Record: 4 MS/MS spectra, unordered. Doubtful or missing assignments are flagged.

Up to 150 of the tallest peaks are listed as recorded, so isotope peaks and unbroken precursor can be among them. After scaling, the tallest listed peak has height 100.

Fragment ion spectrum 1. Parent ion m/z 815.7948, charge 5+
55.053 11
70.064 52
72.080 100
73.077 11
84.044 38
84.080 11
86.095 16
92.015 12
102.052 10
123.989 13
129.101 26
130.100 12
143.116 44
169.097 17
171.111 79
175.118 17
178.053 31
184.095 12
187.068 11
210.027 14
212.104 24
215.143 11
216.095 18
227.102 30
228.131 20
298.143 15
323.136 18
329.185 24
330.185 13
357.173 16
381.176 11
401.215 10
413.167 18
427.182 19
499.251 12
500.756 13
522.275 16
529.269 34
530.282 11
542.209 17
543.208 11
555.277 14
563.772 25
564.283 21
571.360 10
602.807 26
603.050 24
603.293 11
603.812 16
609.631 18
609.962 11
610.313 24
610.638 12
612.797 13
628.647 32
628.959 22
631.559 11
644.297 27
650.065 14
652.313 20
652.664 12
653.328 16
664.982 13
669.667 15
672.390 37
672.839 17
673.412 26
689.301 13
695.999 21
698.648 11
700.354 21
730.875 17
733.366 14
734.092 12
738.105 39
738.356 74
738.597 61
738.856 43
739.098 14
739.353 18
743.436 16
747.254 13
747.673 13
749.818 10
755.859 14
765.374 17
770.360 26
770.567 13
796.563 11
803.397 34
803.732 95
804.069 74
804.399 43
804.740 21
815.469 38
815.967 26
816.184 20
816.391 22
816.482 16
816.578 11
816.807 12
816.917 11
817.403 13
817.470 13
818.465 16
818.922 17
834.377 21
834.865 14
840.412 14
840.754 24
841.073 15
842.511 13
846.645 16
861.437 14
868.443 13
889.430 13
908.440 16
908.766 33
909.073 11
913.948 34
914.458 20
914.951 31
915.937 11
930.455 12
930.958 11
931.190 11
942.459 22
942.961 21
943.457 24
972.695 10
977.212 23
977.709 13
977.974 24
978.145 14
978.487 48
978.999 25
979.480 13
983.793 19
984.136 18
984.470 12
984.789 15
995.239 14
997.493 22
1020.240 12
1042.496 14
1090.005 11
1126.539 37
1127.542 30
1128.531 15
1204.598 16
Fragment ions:
- 175.118: y1 +R
- 401.215: y3 +PE
- 529.269: y5 +GA
- 644.297: y6 +N[Deamidated]
- 522.275: y10^2
- 765.374: y15^2
- 913.948: y18^2 +PEA
- 609.631: y18^3
- 942.459: y19^2 +G
- 628.647: y19^3
- 977.974: y20^2 +A
- 652.313: y20^3
- 1042.496: y21^2 +E
- 1204.598: y24^2 +PNL
- 803.397: y24^3
- 889.430: y26^3 +EE
- 908.440: y27^3 +G
- 983.793: y29^3 +PE
- 770.360: y37^5
- 171.111: b2 +VA
- 228.131: b3 +G
- 357.173: b4 +E
- 700.354: b7 +SQK
- 868.443: b9 +PA
- 997.493: b10 +E
- 499.251: b10^2
- 1126.539: b11 +E
- 563.772: b11^2
- 834.377: b16^2
- 603.293: b12-18^2
- 143.116: a2
- 413.167: internal-EPEG
- 427.182: internal-PAEE
- 542.209: internal-PEGEE
- 70.064: imm. P
- 72.080: imm. V
- 84.044: imm. E-18
- 84.080: imm. K-17
- 86.095: imm. L/I
- 543.208: internal-PEGEE M+1
- 609.962: y18^3 M+1
- 770.567: y37^5 M+1
- 803.732: y24^3 M+1
- 804.069: y24^3 M+2
- 804.399: y24^3 M+3
- 914.458: y18^2 M+1
- 942.961: y19^2 M+1
- 943.457: y19^2 M+2
- 984.136: y29^3 M+1
- 984.470: y29^3 M+2
- 1127.542: b11 M+1
Sequences that fit:
1. VAGESQKPAEEPEGEEPNLEAGPEAADGKDASLKN[Deamidated]GAPER [0.90]
Cleavages seen: 20 of 39
Measured neutral mass: 4073.938 Da

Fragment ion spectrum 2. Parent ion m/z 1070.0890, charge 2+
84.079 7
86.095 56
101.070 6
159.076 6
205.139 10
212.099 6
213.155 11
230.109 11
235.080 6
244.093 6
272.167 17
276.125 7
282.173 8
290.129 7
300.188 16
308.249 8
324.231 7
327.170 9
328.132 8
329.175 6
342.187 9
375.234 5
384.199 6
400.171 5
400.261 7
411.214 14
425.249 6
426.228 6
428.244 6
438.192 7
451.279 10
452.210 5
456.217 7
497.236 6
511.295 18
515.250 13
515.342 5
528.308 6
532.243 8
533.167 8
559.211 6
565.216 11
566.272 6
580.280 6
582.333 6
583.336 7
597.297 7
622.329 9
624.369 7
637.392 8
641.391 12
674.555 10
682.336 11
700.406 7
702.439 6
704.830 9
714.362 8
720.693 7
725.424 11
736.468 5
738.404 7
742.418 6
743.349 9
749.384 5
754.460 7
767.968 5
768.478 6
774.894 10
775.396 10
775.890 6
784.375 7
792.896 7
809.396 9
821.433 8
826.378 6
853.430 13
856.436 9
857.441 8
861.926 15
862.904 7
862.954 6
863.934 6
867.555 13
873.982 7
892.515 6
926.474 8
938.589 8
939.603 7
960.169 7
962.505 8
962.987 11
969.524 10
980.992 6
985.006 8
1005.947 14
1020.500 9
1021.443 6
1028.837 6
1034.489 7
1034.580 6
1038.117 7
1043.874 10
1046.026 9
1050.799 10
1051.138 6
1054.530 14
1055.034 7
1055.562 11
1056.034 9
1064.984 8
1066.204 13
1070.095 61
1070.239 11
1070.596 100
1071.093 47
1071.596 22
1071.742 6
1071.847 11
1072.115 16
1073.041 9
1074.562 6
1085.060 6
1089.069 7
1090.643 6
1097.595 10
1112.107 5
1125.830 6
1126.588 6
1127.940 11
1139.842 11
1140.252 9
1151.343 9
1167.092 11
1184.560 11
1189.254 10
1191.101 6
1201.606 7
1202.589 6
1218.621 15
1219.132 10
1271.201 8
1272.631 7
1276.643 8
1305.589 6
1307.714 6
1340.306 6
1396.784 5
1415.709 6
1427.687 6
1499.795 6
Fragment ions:
- 511.295: y4
- 582.333: y5 +A
- 926.474: y9
- 1054.530: y10 +Q
- 1201.606: y11 +F
- 1272.631: y12 +A
- 300.188: b3 +SVL
- 528.308: b5 +VE
- 641.391: b6 +L
- 754.460: b7 +I
- 867.555: b8 +L
- 938.589: b9 +A
- 1184.560: y11-17
- 736.468: b7-18
- 1070.095: parent^2
- 86.095: imm. L/I
- 101.070: imm. Q
- 1070.596: parent^2 M+1
- 1071.093: parent^2 M+2
- 1071.596: parent^2 M+3
Sequences that fit:
1. SVLVELILAFQDSAAAHNLK [0.85]
2. other [0.15]
Cleavages seen: 10 of 19
Measured neutral mass: 2138.163 Da

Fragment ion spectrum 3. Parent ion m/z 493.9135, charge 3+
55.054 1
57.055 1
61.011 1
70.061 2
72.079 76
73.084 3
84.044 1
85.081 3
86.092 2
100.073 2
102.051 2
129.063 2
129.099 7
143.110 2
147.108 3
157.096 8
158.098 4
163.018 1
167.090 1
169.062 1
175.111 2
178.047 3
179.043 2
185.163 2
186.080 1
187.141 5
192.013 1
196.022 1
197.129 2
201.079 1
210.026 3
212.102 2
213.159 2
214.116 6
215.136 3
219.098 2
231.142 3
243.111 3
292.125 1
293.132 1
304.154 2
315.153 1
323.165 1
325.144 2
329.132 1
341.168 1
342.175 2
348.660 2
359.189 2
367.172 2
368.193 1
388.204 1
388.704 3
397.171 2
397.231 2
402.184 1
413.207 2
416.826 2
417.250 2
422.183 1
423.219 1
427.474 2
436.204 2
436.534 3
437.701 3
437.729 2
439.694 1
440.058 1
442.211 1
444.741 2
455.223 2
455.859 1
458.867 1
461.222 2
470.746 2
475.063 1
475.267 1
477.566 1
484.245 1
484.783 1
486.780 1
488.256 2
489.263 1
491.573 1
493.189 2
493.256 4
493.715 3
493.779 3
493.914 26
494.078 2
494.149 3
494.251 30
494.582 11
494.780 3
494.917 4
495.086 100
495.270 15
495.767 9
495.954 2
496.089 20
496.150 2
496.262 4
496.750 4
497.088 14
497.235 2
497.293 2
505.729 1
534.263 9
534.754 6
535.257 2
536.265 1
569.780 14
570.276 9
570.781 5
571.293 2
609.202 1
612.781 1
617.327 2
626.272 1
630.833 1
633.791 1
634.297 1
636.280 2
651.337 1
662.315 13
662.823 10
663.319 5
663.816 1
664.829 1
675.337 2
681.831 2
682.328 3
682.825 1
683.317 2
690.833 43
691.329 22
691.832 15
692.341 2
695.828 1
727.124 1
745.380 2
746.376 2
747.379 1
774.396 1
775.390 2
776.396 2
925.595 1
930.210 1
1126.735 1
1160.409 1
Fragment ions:
- 417.250: y3 +LER
- 617.327: y5 +EA
- 745.380: y7 +GA
- 534.263: y10^2 +GAH[Carbamidomethyl]
- 569.780: y11^2 +A
- 662.315: y13^2 +GQ
- 690.833: y14^2 +G
- 157.096: b2 +VG
- 214.116: b3 +G
- 342.175: b4 +Q
- 413.207: b5 +A
- 461.222: y8-18^2
- 496.750: y9-18^2
- 497.235: y9-17^2
- 681.831: y14-18^2
- 682.328: y14-17^2
- 325.144: b4-17
- 493.914: parent^3
- 72.079: imm. V
- 84.044: imm. E-18
- 73.084: imm. V M+1
- 494.251: parent^3 M+1
- 494.582: parent^3 M+2
- 494.917: parent^3 M+3
- 570.276: y11^2 M+1
- 570.781: y11^2 M+2
- 682.825: y14-17^2 M+1
- 691.329: y14^2 M+1
- 691.832: y14^2 M+2
Sequences that fit:
1. VGGQAGAH[Carbamidomethyl]GAEALER [0.70]
2. other [0.30]
Measured neutral mass: 1478.719 Da

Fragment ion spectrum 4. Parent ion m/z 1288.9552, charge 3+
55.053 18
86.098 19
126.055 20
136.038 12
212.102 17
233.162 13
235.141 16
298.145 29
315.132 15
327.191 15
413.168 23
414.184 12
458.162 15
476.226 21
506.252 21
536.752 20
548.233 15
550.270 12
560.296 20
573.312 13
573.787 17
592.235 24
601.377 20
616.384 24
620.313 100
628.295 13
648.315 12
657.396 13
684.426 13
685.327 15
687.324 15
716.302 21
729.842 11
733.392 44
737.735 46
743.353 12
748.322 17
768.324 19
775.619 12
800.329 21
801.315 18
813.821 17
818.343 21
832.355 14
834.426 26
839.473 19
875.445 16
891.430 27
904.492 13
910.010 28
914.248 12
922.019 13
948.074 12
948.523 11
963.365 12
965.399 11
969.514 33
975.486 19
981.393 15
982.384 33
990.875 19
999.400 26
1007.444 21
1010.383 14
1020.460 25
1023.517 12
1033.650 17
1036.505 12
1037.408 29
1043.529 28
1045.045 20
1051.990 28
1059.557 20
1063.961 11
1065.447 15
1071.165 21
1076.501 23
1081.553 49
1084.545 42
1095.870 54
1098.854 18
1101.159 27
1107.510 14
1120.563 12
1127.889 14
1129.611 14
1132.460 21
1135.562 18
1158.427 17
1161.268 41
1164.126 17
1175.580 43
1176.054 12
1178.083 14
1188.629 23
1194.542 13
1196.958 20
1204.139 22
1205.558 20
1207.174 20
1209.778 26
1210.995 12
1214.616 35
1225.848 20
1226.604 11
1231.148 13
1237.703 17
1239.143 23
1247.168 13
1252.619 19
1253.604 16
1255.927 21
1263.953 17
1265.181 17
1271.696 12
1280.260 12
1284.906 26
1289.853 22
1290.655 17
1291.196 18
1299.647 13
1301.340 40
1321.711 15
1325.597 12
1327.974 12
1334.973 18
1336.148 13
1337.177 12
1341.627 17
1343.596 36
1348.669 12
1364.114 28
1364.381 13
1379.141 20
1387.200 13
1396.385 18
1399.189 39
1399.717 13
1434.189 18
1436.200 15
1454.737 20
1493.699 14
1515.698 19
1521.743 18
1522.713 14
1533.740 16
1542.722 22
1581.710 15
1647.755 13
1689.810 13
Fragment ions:
- 620.313: y5
- 733.392: y6 +L
- 1120.563: y19^2
- 999.400: b8
- 1253.604: y21-17^2
- 818.343: b7-18
- 981.393: b8-18
- 982.384: b8-17
- 86.098: imm. L/I
Sequences that fit:
1. SYNDLN[Deamidated]QYPVFPWVITNYESEELDLTLPSNFR [0.35]
2. SYN[Deamidated]DLNQYPVFPWVITNYESEELDLTLPSNFR [0.15]
3. SYNDLNQ[Deamidated]YPVFPWVITNYESEELDLTLPSNFR [0.05]
4. M[Oxidation]HAWINDKPESSNHKGTTSTNNMLLNWAIPRER [0.05]
5. other [0.40]
Measured neutral mass: 3863.844 Da

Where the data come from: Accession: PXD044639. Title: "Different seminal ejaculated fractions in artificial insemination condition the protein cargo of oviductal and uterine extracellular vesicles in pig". Sampled organism(s): Sus scrofa domesticus. Oviductal flushing EVs isolated by serial ultracentrifugation; in-solution trypsin digestion with ProteaseMax, DTT/IAA; AdvanceBio Peptide Mapping C18 column, 0–40% acetonitrile gradient; Agilent 6550 Q-TOF, positive ESI, auto MS/MS. Digestion enzyme: trypsin. The experiment used CID for fragmentation.